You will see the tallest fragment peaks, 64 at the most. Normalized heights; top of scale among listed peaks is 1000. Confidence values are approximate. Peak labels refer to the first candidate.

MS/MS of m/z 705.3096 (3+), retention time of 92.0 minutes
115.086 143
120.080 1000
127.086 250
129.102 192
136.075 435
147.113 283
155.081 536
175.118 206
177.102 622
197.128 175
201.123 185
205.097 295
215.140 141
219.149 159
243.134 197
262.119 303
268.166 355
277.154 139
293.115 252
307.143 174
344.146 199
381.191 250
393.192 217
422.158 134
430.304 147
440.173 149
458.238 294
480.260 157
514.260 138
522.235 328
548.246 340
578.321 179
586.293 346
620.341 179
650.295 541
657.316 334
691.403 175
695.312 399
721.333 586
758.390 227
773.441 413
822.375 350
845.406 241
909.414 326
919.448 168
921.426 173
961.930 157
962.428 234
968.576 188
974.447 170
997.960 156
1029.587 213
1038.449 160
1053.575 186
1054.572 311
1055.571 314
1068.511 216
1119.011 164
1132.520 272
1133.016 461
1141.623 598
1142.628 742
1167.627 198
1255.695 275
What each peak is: 175.118: y1 +R, 393.192: y3 +AM[Oxidation], 522.235: y4 +E, 650.295: y5 +Q, 721.333: y6 +A, 822.375: y7 +T, 909.414: y8 +S, 1038.449: y9 +E, 205.097: b2 +GF, 262.119: b3 +G, 458.238: y4-CH4SO, 586.293: y5-CH4SO, 845.406: y8-CH4SO, 177.102: a2, 422.158: int YEE, 120.080: imm F, 136.075: imm Y
Candidate sequences:
* GFGFVEFYEESTAQEAM[Oxidation]R (prob. 0.99)
Mods: oxidation on M17; Mass error: -1.4 ppm; Intensity explained: 35%; From protein: RNA recognition motif-containing protein (TGME49_270640, S8F4M6); Protein positions: 47-64; Residues the ladder does not order: G1-F2, F4-E9, A16-M17

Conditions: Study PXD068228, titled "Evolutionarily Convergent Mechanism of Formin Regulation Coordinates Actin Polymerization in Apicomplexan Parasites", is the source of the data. The material is from Toxoplasma gondii ME49. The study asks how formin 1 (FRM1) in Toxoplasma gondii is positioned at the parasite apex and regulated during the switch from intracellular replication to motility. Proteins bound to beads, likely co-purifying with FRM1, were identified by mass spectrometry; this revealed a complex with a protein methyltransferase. Sample conditions: strain: ME49; extract: in-gel tryptic digest. Proteolysis was carried out with trypsin. Data were collected on Orbitrap Eclipse.